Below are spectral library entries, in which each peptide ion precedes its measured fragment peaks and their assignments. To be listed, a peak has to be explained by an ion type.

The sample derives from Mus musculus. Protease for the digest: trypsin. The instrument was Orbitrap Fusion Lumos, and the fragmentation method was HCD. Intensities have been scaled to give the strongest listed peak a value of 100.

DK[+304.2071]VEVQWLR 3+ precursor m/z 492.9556
101.071 15 Imm-Q
102.055 14 Imm-E
158.093 3 y1-NH3
159.092 5 Imm-W
175.119 20 y1
288.204 6 y2
305.214 39 whole tag
457.254 4 y3-NH3
474.283 17 y3
520.343 5 a2
548.337 100 b2
585.315 7 y4-NH3
602.342 26 y4
619.409 6 a3
647.406 19 b3
701.410 41 y5
776.446 9 b4
812.439 8 y6-H2O
830.452 34 y6
929.519 5 y7
Confidence: 0.99

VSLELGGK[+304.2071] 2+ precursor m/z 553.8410
102.055 2 Imm-E
159.113 3 a2
169.097 4 b2-H2O
173.129 12 int. SL-CO
183.113 2 int. SL-H2O
187.108 9 b2
201.123 16 int. SL
215.139 12 int. LE-CO
225.124 3 int. LE-H2O
243.134 23 int. LE
282.181 24 b3-H2O
300.192 6 b3
305.215 5 whole tag
312.156 3 int. SLE-H2O
330.166 18 int. SLE
339.728 3 y4^2+
401.239 5 a4
411.224 3 b4-H2O
429.235 6 b4
443.251 3 int. SLEL
451.321 19 y1
508.342 24 y2
565.363 100 y3
678.447 49 y4
789.475 4 y5-H2O
807.494 11 y5
Confidence: 0.99

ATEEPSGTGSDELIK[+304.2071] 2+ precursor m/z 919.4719
102.055 10 Imm-E
145.097 6 a2
155.081 23 b2-H2O
157.097 6 int. PS-CO
173.092 13 b2
185.092 8 int. PS
213.087 5 int. TE-H2O
224.102 5 int. PSG-H2O
231.098 8 int. TE
241.082 8 int. EE-H2O
242.114 8 int. PSG
259.093 15 int. EE
284.124 31 b3-H2O
302.133 9 b3
305.215 8 whole tag
343.161 8 int. PSGT
360.142 5 int. TEE
413.169 7 b4-H2O
431.181 5 b4
451.320 100 y1
564.404 50 y2
647.347 4 y10-NH3^2+
677.490 27 y3
695.882 7 y11-NH3^2+
704.386 12 y11^2+
788.521 6 y4-H2O
806.533 17 y4
1008.593 7 y6
1065.606 19 y7
1166.660 9 y8
1407.769 8 y11
Confidence: 0.99